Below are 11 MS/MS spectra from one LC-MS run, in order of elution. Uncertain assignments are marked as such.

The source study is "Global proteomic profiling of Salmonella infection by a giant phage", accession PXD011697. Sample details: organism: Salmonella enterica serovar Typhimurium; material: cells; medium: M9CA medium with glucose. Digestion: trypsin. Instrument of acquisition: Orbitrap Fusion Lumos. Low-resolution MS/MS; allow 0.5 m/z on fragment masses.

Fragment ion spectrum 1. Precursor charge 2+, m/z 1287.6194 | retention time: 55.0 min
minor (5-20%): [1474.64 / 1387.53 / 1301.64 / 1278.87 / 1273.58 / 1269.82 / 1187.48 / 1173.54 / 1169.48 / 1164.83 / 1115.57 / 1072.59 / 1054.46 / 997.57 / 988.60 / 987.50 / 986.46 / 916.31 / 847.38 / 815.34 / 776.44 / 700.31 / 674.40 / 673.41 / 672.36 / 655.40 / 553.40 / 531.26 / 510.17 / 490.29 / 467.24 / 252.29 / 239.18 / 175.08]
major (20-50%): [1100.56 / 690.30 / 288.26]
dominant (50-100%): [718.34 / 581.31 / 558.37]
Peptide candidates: {"VETHNHPTAISPW(+31.99)PGAATGSGGEIR": 0.90}
Precursor mass error: -0.6 ppm
Labelled peaks: y1+ = 175.08, y2+ = 288.26, b4+ = 467.24, y5+ = 531.26, a5+ = 553.40, b5+ = 581.31, a6+ = 690.30, b6-H2O+ = 700.31, b6+ = 718.34, y8+ = 776.44, b7+ = 815.34, y9+ = 847.38, b8+ = 916.31, b9+ = 987.50, b9+ 13C = 988.60, y20++ = 997.57, y12+ = 1072.59, b10+ = 1100.56, b11-H2O+ = 1169.48, y23++ = 1173.54, b11+ = 1187.48, y13-NH3+ = 1273.58, precursor-H2O++ = 1278.87, y14+ = 1387.53, y15+ = 1474.64

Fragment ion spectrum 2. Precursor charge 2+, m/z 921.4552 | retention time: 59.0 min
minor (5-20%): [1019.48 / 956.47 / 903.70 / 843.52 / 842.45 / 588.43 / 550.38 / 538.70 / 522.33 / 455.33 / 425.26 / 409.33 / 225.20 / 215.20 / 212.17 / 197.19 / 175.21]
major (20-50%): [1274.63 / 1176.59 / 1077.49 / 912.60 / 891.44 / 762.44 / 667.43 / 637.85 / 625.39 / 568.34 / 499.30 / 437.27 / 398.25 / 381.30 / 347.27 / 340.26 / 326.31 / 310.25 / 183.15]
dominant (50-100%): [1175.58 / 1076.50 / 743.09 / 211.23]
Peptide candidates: {"Q(+0.98)LDPLVVGQEHYDTAR": 0.98}
Precursor mass error: +0.2 ppm
Labelled peaks: y1+ = 175.21, a2+ = 215.20, b2-H2O+ = 225.20, b3-H2O+ = 340.26, y3+ = 347.27, b4-H2O+ = 437.27, b4+ = 455.33, y9++ = 538.70, b5-H2O+ = 550.38, b5+ = 568.34, y10++ = 588.43, y5+ = 625.39, y11++ = 637.85, b6+ = 667.43, y13++ = 743.09, y6+ = 762.44, y7+ = 891.44, precursor-H2O++ = 912.60, y8+ = 1019.48, y9+ = 1076.50, y9+ 13C = 1077.49, y10+ = 1175.58, y10+ 13C = 1176.59, y11+ = 1274.63

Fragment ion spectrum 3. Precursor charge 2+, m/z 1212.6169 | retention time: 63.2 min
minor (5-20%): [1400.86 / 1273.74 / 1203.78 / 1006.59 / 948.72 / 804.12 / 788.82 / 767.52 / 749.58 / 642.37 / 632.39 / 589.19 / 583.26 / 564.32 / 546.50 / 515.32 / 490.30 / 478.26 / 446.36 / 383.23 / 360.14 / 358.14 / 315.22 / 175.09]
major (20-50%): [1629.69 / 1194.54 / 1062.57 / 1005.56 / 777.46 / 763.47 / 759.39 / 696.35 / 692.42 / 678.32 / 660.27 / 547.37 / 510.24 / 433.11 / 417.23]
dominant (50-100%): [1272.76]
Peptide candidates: {"STGSYSLVTQQPLGGK(+57.02)AQFGGQR": 0.70, "another sequence or form": 0.30}
Labelled peaks: y1+ = 175.09, b4-H2O+ = 315.22, y3+ = 360.14, y4+ = 417.23, b5-H2O+ = 478.26, y5-NH3+ = 547.37, y5+ = 564.32, b6+ = 583.26, b7-H2O+ = 678.32, y6+ = 692.42, b7+ = 696.35, y7+ = 763.47, a8+ = 767.52, b8-H2O+ = 777.46, y8+ = 948.72, y9+ = 1005.56, y10+ = 1062.57, precursor-H2O++ = 1203.78, y12+ = 1272.76, y12+ 13C = 1273.74, y13+ = 1400.86

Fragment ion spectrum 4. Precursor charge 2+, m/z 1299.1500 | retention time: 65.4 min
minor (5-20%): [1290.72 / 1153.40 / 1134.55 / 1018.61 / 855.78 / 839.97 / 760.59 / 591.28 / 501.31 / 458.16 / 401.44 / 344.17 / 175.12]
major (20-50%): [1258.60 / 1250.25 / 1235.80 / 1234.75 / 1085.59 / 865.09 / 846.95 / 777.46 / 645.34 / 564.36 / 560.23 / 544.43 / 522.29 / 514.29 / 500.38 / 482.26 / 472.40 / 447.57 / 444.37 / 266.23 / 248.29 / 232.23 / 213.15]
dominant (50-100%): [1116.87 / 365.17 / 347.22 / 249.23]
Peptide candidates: {"QHVPVFVSDEM(+15.99)VGHKLGEFAPTR via the M+1 peak": 0.90}
Labelled peaks: y1+ = 175.12, b2-H2O+ = 248.29, b2-NH3+ = 249.23, b2+ = 266.23, b3-H2O+ = 347.22, b3+ = 365.17, y4+ = 444.37, b5-NH3+ = 544.43, y5+ = 591.28, y7+ = 777.46, y9+ = 1018.61, y20++ = 1116.87, y22++ = 1234.75

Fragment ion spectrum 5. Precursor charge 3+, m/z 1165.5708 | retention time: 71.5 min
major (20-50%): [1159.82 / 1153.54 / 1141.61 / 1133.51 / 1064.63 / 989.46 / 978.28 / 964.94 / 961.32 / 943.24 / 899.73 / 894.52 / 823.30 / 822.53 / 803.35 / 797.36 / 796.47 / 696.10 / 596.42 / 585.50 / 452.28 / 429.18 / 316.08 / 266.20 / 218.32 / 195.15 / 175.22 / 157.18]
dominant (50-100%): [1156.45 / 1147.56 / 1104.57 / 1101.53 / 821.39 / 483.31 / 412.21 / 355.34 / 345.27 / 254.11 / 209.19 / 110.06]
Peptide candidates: {"RPGMYTDTTRPNHLGQEVIDNSVDEALAGHAK via the M+2 peak": 0.90}
Labelled peaks: imm. H = 110.06, y2+ = 218.32, b2+ = 254.11, y3+ = 355.34, y4+ = 412.21, y5+ = 483.31, y6+ = 596.42, b12++ = 696.10, y8+ = 796.47, b7-H2O+ = 803.35, b7+ = 821.39, b7+ 13C = 822.53, b17++ = 978.28, b20++ = 1141.61

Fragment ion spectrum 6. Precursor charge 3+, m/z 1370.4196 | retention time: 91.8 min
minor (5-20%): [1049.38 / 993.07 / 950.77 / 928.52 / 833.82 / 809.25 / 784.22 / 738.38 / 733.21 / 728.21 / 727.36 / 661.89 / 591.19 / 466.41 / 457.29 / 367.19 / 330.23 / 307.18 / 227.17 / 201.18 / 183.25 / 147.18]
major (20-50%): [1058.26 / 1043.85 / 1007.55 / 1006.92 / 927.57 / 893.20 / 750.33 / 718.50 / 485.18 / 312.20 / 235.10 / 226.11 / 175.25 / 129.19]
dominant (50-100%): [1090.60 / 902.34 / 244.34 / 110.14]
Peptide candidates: {"RLNTPPAPYGSGELIVHPITPQPIGVVTIYPGISAEVVR via the M+1 peak": 0.25, "RLNTPPAPYGSGELIVHPITPQ(+0.98)PIGVVTIYPGISAEVVR": 0.20, "another sequence or form": 0.55}
Labelled peaks (first sequence): imm. H = 110.14, a1+ = 129.19, y1+ = 175.25, b3-NH3+ = 367.19, a4+ = 457.29, b4+ = 485.18, b14++ = 727.36, b7+ = 750.33, b15++ = 784.22, b16++ = 833.82, b17++ = 902.34, y9+ = 927.57, y9+ 13C = 928.52, b18++ = 950.77, b19++ or b29+++ = 1006.92, y10+ = 1090.60

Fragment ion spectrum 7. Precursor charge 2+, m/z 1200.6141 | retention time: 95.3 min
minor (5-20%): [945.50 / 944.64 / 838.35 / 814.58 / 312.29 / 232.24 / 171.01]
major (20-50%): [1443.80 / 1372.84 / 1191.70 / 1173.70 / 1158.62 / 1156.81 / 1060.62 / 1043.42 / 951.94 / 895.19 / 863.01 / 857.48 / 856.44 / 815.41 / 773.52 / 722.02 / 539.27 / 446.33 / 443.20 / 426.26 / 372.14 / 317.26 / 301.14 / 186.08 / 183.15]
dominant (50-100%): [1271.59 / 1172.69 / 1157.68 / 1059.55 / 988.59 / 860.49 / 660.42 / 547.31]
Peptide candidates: {"ANDAAGD(-18.01)GTTTATVLAQSIITEGLK": 0.35, "ANDAAGDGT(-18.01)TTATVLAQSIITEGLK": 0.20, "ANDAAGDGTT(-18.01)TATVLAQSIITEGLK": 0.20, "ANDAAGDGTTT(-18.01)ATVLAQSIITEGLK": 0.10}
Labelled peaks (first sequence): b2+ = 186.08, b3+ = 301.14, y3+ = 317.26, b4+ = 372.14, b5-NH3+ = 426.26, b5+ = 443.20, y4+ = 446.33, y5+ = 547.31, y6+ = 660.42, y7+ = 773.52, y16-H2O++ = 814.58, b10-H2O+ = 838.35, b10+ = 856.44, y8+ = 860.49, y9+ = 988.59, y10+ = 1059.55, y10+ 13C = 1060.62, y11+ = 1172.69, y11+ 13C = 1173.70, precursor-H2O++ = 1191.70, y12+ = 1271.59, y13+ = 1372.84, y14+ = 1443.80

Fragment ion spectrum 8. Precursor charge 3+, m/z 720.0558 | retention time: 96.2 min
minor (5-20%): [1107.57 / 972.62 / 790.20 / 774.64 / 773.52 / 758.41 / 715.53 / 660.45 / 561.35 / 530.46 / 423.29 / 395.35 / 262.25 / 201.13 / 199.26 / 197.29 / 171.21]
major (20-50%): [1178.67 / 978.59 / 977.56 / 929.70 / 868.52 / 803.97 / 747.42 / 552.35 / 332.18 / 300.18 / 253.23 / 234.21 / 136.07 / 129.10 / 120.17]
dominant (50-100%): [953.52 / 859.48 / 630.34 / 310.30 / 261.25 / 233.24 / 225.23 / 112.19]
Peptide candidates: {"(+26.02)-ILGLEIGADDYITKPFNPR": 0.85, "another sequence or form": 0.15}
Precursor mass error: -0.7 ppm
Labelled peaks: a1+ = 112.19, imm. F = 120.17, imm. Y = 136.07, a2+ = 225.23, b2+ = 253.23, b3+ = 310.30, a4+ = 395.35, b4+ = 423.29, b5+ = 552.35, y5+ = 630.34, y13++ = 747.42, y6+ = 758.41, y14++ = 803.97, y7+ = 859.48, y15++ = 868.52, y17++ = 953.52, y8+ = 972.62

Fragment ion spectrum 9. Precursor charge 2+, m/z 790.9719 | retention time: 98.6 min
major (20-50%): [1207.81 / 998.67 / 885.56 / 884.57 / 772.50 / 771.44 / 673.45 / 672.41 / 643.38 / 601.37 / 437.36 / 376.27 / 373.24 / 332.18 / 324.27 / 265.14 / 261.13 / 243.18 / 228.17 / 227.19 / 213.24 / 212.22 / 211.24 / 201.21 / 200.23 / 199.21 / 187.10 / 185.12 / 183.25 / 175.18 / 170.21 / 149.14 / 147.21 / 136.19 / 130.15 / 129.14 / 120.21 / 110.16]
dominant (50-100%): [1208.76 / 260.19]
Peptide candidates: {"MQLPLILVANQALR via the M+1 peak": 0.99}
Labelled peaks: y1+ = 175.18, b2-NH3+ = 243.18, b2+ = 260.19, b3+ = 373.24, y5+ = 601.37, y6+ = 672.41, y7+ = 771.44, y8+ = 884.57, y11+ = 1207.81

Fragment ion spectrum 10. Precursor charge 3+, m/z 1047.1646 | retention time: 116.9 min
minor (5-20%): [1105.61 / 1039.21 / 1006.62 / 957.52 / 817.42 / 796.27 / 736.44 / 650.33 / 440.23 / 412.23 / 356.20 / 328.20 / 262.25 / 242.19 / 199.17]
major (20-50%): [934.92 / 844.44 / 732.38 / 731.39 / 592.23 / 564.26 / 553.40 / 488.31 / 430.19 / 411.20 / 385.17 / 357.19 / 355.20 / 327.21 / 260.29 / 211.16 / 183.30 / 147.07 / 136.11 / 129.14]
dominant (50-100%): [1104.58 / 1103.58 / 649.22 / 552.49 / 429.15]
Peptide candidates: no confident match

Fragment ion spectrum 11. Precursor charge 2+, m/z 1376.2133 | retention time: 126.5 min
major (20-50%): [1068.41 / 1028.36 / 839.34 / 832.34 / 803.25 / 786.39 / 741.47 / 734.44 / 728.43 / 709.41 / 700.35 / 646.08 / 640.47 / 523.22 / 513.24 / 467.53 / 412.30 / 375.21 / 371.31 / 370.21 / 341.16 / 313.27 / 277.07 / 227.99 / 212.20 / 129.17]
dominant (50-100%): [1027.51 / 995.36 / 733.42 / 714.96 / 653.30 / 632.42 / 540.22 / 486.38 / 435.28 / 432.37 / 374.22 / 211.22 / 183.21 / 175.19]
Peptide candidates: {"FEAGTPNTGGIIGLGAAIDYVTSLGLDK via the M+1 peak": 0.90}
Labelled peaks: y1-H2O+ = 129.17, b2+ = 277.07, y4+ = 432.37, y6+ = 632.42, b7-NH3+ = 700.35, y7+ = 733.42, y8+ = 832.34, y9+ = 995.36, b11-H2O+ = 1027.51, b11-H2O+ 13C = 1028.36